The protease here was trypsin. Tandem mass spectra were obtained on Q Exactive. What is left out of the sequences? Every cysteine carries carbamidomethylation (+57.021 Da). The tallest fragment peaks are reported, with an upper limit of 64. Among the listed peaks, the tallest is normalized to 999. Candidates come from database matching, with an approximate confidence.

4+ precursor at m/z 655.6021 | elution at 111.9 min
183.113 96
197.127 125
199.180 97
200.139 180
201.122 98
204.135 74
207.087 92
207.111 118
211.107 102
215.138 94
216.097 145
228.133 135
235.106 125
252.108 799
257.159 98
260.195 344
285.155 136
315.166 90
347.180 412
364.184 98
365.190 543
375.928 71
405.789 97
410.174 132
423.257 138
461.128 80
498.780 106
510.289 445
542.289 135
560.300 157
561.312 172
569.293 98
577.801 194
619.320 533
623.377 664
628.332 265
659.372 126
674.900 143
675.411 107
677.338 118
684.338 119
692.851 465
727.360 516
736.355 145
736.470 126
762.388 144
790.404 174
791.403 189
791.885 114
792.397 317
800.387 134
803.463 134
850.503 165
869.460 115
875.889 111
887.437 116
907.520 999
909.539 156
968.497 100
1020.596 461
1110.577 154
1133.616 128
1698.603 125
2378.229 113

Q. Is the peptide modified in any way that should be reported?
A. Negative.

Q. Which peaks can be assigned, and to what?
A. 260.195 is y2 +LK, 423.257 is y3 +Y, 510.289 is y4 +S, 623.377 is y5 +L, 736.470 is y6 +I, 850.503 is y7 +N, 907.520 is y8 +G, 1020.596 is y9 +L, 252.108 is b2 +HN, 365.190 is b3 +L, 561.312 is b5 +PV, 498.780 is b9^2+, 542.289 is b10^2+ +S, 577.801 is b11^2+ +A, 628.332 is b12^2+ +T, 692.851 is b13^2+ +E, 736.355 is b14^2+ +S, 800.387 is b15^2+ +Q, 347.180 is b3-18, 569.293 is b11-17^2+, 619.320 is b12-18^2+, 684.338 is b13-17^2+, 727.360 is b14-18^2+, 791.403 is b15-18^2+, 791.885 is b15-17^2+, 183.113 is internal LS-18, 197.127 is internal PV, 200.139 is internal NL-28, 201.122 is internal LS, 216.097 is internal SQ, 228.133 is internal NL, 285.155 is internal LGN, 364.184 is internal LSY, 410.174 is internal QHGS

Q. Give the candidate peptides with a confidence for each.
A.
  HNLPVLQHGSATESQLGNILSYLK, probability 0.99

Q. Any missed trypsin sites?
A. It has none.

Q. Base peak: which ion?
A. Ion y8 is the peak at m/z 907.520: the last 8 residues (GNILSYLK), charge 1+.

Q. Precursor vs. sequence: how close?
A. Using the theoretical m/z of 655.6027, one obtains an error of -0.9 ppm.

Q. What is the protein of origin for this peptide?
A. MTX (MEDL_23871, A0A8S3RNG1), residues 56 to 79.